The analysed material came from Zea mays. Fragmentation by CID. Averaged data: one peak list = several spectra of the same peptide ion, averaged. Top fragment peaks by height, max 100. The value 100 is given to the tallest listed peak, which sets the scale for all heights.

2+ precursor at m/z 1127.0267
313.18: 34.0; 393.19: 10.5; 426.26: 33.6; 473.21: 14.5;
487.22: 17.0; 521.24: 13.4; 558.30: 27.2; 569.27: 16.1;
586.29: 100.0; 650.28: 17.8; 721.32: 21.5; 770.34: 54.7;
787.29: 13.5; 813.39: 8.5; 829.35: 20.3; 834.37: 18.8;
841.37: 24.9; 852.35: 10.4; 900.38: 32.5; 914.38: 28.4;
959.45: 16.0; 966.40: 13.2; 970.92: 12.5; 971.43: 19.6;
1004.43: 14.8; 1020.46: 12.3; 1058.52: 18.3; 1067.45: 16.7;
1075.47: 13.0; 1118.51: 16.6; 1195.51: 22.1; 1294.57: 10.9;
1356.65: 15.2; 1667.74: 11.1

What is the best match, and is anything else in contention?
VNVLC(cam)PEFVQTNMAEQMSR
Confidence: 99%
Other contenders: none

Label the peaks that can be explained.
{"586.29": "b5", "313.18": "b3", "426.26": "b4", "914.38": "y15^2", "558.30": "a5", "1195.51": "y10", "721.32": "y6", "971.43": "y16^2 M+1", "834.37": "y14^2", "1058.52": "b9", "650.28": "y5", "487.22": "int(NVLC(cam))", "1067.45": "y9", "1118.51": "prec-17^2", "569.27": "b5-17", "959.45": "b8", "521.24": "y4", "966.40": "y8", "970.92": "y16^2", "1020.46": "y17^2", "1667.74": "y14", "1294.57": "y11", "393.19": "y3", "852.35": "y7"}